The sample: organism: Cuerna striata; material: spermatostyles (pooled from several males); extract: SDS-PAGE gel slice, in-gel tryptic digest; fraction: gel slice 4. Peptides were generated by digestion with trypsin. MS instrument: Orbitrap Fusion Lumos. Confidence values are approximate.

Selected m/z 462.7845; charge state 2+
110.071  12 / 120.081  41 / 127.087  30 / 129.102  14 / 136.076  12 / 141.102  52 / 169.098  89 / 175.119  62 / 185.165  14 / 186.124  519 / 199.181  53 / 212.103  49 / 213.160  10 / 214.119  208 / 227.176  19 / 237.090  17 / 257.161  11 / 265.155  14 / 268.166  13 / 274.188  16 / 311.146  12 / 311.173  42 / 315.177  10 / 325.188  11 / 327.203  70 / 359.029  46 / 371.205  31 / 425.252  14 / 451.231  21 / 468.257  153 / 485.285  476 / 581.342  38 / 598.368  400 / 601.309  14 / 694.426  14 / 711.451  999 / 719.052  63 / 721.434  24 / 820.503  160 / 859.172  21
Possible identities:
1. NVILPNVR: 0.99
Calculated mass: 923.5553 Da
Share of listed intensity explained: 82%
Backbone bonds with an ion: 5 of 7
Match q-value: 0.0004
Order not fixed by the main ion series: N1-V2, P5-N6
Identified fragments:
y1 175.119
y2 274.188
y4 485.285
y5 598.368
y6 711.451
b2 214.119
b3 327.203
y2-NH3 257.161
y3-NH3 371.205
y4-NH3 468.257
y5-NH3 581.342
y6-NH3 694.426
a2 186.124
internal VI-CO 185.165
internal IL-CO 199.181
internal PN 212.103
internal VI 213.160
internal IL 227.176
internal PNV 311.173
internal LPN 325.188